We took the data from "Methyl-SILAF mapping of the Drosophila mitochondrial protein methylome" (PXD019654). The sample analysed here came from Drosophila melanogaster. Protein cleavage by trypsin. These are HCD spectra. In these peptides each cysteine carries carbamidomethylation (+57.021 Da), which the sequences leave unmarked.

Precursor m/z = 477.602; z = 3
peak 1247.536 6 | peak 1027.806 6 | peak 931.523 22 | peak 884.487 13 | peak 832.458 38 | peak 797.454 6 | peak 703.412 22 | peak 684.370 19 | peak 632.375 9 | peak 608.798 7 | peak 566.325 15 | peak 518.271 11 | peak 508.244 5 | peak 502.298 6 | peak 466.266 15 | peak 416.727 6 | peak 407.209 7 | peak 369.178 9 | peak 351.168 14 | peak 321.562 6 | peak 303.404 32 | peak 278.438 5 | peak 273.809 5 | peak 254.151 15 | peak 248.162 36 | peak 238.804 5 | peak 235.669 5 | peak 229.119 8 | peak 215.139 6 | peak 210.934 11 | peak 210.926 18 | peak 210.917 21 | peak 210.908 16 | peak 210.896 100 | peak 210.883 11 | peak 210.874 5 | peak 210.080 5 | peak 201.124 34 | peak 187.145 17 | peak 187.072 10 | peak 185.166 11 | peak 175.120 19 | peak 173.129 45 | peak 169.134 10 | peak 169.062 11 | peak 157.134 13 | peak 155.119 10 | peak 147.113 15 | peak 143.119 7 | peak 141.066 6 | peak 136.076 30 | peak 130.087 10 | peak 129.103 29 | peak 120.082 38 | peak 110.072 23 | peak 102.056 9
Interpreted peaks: 147.113 [y1 +K], 248.162 [y2 +T], 632.375 [y5 +LRD], 703.412 [y6 +A], 832.458 [y7 +E], 416.727 [y7^2], 931.523 [y8 +V], 466.266 [y8^2], 566.325 [y10^2 +SI], 187.072 [b2 +EG], 129.103 [y1-H2O], 130.087 [y1-NH3], 169.062 [b2-H2O], 369.178 [b4-H2O], 102.056 [a1]
Putative peptide: EGISIVEALRDTK [99%]
Modifications: none | Elemental formula: C61H107N17O22 | Calculated monoisotopic mass: 1429.7777 Da | Share of listed intensity explained: 29% | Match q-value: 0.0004 | Protein: Arginase (Arg, O76895) | Protein positions: 285-297 | Organism: Drosophila melanogaster | Observed mass: 1429.784 Da | Stretches of unproven order: E1-G2, S4-I5, L9-D11